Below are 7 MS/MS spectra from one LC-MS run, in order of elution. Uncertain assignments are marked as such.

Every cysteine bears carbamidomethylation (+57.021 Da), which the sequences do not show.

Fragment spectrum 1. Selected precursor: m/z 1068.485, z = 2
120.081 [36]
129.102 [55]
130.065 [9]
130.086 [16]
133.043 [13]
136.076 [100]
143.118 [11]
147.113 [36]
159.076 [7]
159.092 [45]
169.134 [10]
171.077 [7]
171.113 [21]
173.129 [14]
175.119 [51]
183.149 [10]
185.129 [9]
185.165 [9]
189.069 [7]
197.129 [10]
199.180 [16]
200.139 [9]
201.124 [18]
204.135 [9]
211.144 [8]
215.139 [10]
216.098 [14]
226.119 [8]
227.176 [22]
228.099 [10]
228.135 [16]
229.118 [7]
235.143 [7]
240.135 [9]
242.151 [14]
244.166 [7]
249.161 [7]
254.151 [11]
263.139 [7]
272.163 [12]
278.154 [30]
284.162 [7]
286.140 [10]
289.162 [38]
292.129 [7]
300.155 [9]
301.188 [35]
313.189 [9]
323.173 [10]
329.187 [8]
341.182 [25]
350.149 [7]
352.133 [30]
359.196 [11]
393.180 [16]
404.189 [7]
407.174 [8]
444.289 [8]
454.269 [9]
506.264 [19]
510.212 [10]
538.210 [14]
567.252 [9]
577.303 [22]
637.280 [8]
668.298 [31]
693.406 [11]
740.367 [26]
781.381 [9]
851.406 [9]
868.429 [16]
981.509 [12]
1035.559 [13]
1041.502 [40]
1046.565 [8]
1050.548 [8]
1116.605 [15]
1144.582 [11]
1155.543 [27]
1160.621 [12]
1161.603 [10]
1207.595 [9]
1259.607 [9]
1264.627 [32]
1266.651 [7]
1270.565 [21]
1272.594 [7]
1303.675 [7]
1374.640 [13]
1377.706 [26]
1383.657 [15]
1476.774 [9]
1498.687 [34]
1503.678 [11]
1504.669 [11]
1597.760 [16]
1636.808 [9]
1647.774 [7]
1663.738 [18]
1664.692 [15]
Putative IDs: {"MGYWVDLDNPYITYDNR picked at isotope +1": 0.99}
Bond coverage: 14 of 16
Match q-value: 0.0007
Annotation: immonium Y at 136.076, immonium W at 159.092, y1 at 175.119, b2 at 189.069, y2 at 289.162, b3 at 352.133, y3 at 404.189, GYW internal at 407.174, b4 at 538.210, y4 at 567.252, b5 at 637.280, y5 at 668.298, y6 at 781.381, y8 at 1041.502, y9 at 1155.543, y10 at 1270.565, y11 at 1383.657, y12 at 1498.687, y13 at 1597.760

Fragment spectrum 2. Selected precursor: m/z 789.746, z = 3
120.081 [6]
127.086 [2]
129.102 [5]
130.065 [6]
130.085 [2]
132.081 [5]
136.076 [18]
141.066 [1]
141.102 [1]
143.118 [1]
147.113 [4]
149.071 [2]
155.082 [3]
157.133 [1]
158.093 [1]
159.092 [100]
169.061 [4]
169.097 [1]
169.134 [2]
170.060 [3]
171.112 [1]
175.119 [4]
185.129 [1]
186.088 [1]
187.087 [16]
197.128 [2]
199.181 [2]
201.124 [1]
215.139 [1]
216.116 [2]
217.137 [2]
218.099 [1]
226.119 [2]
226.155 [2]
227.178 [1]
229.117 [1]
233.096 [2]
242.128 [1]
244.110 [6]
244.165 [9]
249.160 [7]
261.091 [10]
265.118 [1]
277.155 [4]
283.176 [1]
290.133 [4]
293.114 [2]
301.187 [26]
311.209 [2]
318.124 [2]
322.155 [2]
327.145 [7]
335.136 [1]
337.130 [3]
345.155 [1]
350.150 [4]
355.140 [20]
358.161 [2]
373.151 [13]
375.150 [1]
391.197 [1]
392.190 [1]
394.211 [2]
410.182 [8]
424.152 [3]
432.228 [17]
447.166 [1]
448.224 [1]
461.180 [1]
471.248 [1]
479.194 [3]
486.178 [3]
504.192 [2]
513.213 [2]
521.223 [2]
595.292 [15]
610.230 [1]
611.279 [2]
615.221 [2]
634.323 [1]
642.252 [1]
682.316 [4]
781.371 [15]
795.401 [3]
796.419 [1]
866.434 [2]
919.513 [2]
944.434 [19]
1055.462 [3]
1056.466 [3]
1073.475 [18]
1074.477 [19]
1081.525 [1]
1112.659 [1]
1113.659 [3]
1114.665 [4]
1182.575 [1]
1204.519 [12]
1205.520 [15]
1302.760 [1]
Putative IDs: {"LYDEILVPAGLTNTAIAYESGR picked at isotope +1": 0.85}
Bond coverage: 9 of 21
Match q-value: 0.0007
Annotation: immonium Y at 136.076, y1-NH3 at 158.093, y1 at 175.119, a2 at 249.160, b2 at 277.155, b4 at 521.223, y5 at 611.279, y6 at 682.316, y7 at 795.401, y8 at 866.434, y10 at 1081.525, y11 at 1182.575

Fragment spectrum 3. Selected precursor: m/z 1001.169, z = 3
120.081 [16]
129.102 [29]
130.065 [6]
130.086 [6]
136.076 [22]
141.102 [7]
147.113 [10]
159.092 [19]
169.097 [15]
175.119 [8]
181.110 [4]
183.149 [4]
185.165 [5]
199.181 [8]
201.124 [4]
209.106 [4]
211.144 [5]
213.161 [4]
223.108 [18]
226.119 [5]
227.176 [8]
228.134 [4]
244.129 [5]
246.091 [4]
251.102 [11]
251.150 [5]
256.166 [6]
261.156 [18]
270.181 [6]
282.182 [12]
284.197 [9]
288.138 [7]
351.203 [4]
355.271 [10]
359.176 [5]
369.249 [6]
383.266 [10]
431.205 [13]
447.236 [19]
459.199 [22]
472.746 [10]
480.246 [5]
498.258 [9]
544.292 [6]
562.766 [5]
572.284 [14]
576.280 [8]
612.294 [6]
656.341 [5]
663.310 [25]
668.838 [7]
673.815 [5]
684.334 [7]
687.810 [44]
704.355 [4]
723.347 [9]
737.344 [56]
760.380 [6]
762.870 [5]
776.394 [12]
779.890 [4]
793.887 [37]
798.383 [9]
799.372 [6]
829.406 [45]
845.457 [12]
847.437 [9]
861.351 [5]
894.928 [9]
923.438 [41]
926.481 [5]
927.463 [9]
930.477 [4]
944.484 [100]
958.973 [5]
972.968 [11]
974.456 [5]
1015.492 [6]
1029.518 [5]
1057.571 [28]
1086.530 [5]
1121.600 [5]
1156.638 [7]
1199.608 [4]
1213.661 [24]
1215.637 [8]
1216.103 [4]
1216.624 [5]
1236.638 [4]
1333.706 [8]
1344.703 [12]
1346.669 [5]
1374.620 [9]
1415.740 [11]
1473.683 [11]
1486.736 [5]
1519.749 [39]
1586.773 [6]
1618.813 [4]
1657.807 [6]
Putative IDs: no reliable match

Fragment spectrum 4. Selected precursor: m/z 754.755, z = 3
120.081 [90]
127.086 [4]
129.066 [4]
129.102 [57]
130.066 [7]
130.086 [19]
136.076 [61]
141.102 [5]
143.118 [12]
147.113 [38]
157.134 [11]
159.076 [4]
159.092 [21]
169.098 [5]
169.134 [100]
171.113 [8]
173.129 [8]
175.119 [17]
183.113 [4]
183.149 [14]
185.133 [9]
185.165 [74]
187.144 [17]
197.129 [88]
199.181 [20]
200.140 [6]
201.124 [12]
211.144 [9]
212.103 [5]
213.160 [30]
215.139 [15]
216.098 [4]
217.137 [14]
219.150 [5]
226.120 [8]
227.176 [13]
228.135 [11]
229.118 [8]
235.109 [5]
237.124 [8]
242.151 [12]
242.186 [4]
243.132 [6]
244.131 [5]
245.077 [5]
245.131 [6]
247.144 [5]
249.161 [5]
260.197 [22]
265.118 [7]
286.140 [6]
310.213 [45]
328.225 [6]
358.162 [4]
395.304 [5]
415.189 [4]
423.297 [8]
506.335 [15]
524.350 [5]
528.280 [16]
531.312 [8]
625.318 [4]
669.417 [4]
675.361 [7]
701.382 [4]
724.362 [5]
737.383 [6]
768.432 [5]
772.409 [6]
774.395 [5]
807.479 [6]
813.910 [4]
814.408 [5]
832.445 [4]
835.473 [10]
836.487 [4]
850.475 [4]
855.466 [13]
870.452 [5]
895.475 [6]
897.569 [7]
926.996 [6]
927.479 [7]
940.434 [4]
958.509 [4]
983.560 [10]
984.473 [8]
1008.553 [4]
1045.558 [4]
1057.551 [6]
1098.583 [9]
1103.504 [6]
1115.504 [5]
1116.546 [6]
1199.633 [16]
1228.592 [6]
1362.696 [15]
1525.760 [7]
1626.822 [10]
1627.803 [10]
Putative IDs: {"VLPVIITYYTDKSFDFVIK picked at isotope +1": 0.99}
Bond coverage: 15 of 18
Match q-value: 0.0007
Annotation: immonium F at 120.081, y1-H2O at 129.102, y1-NH3 at 130.086, immonium Y at 136.076, y1 at 147.113, a2 at 185.165, b2 at 213.160, y2-H2O at 242.186, y2 at 260.197, b3 at 310.213, IIT internal at 328.225, LPVI internal at 423.297, y4 at 506.335, PVIIT internal at 524.350, y6 at 768.432, y13++ at 813.910, y13++ iso1 at 814.408, y7 at 855.466, y14++ at 870.452, y15++ at 926.996, y8 at 983.560, y9 at 1098.583, y10 at 1199.633, y11 at 1362.696, y12 at 1525.760, y13 at 1626.822

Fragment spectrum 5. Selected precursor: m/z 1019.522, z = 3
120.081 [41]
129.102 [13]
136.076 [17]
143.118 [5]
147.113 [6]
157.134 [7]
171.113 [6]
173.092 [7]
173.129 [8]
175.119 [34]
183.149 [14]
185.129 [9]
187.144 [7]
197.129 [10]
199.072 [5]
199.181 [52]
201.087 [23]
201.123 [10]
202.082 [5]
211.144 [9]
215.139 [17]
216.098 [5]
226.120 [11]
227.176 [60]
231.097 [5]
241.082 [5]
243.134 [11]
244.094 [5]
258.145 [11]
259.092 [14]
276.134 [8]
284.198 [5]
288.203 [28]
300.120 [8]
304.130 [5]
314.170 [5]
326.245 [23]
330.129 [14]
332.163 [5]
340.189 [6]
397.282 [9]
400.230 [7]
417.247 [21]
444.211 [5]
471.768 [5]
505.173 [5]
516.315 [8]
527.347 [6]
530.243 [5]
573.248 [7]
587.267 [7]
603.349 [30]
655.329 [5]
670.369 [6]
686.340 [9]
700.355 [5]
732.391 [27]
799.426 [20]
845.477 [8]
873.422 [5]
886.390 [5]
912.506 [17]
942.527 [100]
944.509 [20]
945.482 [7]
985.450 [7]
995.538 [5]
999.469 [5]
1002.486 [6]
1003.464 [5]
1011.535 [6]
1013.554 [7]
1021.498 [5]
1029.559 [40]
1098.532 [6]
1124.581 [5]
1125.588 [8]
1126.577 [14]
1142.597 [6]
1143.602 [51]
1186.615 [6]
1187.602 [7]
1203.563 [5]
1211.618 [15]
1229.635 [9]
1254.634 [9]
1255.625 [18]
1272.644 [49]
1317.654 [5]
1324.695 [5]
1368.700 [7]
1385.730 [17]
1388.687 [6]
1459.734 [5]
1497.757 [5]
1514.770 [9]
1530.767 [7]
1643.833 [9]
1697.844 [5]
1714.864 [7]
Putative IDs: {"LIVAGGEEITEDIAQEIEDSPIESVEIR picked at isotope +2": 0.99}
Bond coverage: 13 of 27
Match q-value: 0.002
Annotation: VA-CO internal at 143.118, IA-CO internal at 157.134, VA internal at 171.113, y1 at 175.119, PI-CO internal at 183.149, IA internal at 185.129, IT-CO internal at 187.144, IT-H2O internal at 197.129, a2 at 199.181, PI internal at 211.144, IT internal at 215.139, b2 at 227.176, TE internal at 231.097, EE-H2O internal at 241.082, EI internal at 243.134, GGE internal at 244.094, EE internal at 259.092, IVA internal at 284.198, y2 at 288.203, DSP internal at 300.120, b3 at 326.245, PIE internal at 340.189, b4 at 397.282, y3 at 417.247, y8++ at 471.768, y4 at 516.315, y5 at 603.349, PIESVE internal at 655.329, y6 at 732.391, y7 at 845.477, y8 at 942.527, y9 at 1029.559, y10-H2O at 1126.577, y11-H2O at 1255.625, y12-H2O at 1368.700, y13-H2O at 1497.757, y15 at 1714.864

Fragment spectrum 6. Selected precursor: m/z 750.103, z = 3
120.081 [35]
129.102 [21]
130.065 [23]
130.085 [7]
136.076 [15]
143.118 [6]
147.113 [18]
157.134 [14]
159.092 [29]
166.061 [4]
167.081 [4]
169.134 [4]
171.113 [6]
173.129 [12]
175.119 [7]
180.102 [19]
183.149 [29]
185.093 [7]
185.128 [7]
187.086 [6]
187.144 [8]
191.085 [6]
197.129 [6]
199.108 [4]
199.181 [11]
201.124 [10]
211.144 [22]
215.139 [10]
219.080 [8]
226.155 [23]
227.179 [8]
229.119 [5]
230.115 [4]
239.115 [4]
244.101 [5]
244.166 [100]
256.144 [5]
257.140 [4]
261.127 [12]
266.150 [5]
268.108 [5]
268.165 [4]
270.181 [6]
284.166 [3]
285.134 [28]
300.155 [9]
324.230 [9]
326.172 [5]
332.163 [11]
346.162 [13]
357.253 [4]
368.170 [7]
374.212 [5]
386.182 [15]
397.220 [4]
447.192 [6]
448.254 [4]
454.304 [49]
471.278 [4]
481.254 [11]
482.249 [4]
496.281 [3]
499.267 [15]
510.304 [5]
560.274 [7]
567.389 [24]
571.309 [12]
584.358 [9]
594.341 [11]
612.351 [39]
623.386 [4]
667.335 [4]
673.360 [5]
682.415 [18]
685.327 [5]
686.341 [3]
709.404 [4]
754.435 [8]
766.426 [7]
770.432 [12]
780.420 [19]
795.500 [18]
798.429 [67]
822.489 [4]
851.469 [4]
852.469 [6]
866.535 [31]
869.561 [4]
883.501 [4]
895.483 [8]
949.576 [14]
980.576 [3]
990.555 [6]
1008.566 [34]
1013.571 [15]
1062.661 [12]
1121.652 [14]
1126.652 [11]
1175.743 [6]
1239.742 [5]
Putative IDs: {"FHTIIWPIILM[Oxidation]ALDLPLPK picked at isotope +1": 0.99}
Bond coverage: 17 of 18
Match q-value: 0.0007
Annotation: immonium F at 120.081, y1-H2O at 129.102, y1-NH3 at 130.085, y1 at 147.113, AL-CO internal at 157.134, immonium W at 159.092, PI-CO internal at 183.149, AL internal at 185.128, TI-CO internal at 187.144, M[Oxidation]A-CO internal at 191.085, TI-H2O internal at 197.129, LD-CO internal at 201.124, PI internal at 211.144, TI internal at 215.139, M[Oxidation]A internal at 219.080, y2-H2O at 226.155, LD internal at 229.119, HT internal at 239.115, y2 at 244.166, a2 at 257.140, LM[Oxidation] internal at 261.127, b2 at 285.134, ALD internal at 300.155, PII internal at 324.230, DLP internal at 326.172, LM[Oxidation]A internal at 332.163, y3 at 357.253, b3-H2O at 368.170, ILM[Oxidation] internal at 374.212, b3 at 386.182, M[Oxidation]ALD internal at 447.192, y4 at 454.304, b4-H2O at 481.254, b4 at 499.267, y5 at 567.389, a5 at 584.358, b5-H2O at 594.341, b5 at 612.351, y6 at 682.415, a6 at 770.432, b6-H2O at 780.420, y7 at 795.500, b6 at 798.429, y8 at 866.535, b7 at 895.483, y9-CH4SO at 949.576, a8 at 980.576, b8-H2O at 990.555, b8 at 1008.566, y9 at 1013.571, y10-CH4SO at 1062.661, b9 at 1121.652, y10 at 1126.652, y11-CH4SO at 1175.743, y11 at 1239.742

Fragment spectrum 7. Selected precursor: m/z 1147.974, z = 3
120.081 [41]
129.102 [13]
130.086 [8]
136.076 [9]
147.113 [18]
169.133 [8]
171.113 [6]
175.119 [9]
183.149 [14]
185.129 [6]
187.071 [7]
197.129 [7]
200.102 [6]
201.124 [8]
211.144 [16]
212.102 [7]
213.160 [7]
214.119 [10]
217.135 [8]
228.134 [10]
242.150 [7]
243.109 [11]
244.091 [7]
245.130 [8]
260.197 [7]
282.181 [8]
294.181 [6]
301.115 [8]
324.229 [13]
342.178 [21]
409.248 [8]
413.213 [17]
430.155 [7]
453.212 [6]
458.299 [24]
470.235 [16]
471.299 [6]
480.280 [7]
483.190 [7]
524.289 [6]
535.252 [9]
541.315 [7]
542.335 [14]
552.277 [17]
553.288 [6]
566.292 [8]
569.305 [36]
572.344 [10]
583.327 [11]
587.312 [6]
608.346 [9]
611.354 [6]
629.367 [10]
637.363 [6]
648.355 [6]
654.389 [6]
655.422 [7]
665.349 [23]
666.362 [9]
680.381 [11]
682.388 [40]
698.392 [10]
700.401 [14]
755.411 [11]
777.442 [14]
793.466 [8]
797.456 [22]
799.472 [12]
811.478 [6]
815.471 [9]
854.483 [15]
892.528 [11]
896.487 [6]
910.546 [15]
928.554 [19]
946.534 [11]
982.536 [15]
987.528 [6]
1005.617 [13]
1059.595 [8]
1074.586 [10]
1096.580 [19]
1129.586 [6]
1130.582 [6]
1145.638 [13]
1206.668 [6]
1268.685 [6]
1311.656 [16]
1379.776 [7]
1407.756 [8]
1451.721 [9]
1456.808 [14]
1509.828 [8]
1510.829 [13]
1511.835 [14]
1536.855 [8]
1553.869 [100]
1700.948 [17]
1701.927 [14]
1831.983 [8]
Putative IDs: {"VNQAGVIPIIFASSVLMFPPTIAQFVQNPTIK picked at isotope +1": 0.99}
Bond coverage: 22 of 31
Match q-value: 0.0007
Annotation: immonium F at 120.081, y1-H2O at 129.102, y1-NH3 at 130.086, y1 at 147.113, IP-CO internal at 183.149, IA internal at 185.129, QA internal at 200.102, IP internal at 211.144, NP internal at 212.102, VI internal at 213.160, b2 at 214.119, VQ internal at 228.134, NQ internal at 243.109, LM internal at 245.130, y2 at 260.197, IPI internal at 324.229, b3 at 342.178, PPTI internal at 409.248, b4 at 413.213, b5-NH3 at 453.212, y4 at 458.299, b5 at 470.235, PIIF internal at 471.299, PPTIA internal at 480.280, PIIFA internal at 542.335, b6-NH3 at 552.277, b6 at 569.305, y5 at 572.344, PIIFAS internal at 629.367, y12++ at 680.381, b7 at 682.388, y6 at 700.401, y14++ at 777.442, y7 at 799.472, b9 at 892.528, y8 at 946.534, b10 at 1005.617, y9 at 1074.586, y10 at 1145.638, b12-NH3 at 1206.668, b14-H2O at 1379.776, y13 at 1456.808, y14-NH3 at 1536.855, y14 at 1553.869, y15 at 1700.948, y16 at 1831.983

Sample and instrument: Digest: trypsin. Spectra were acquired by HCD fragmentation; the instrument was Q Exactive HF.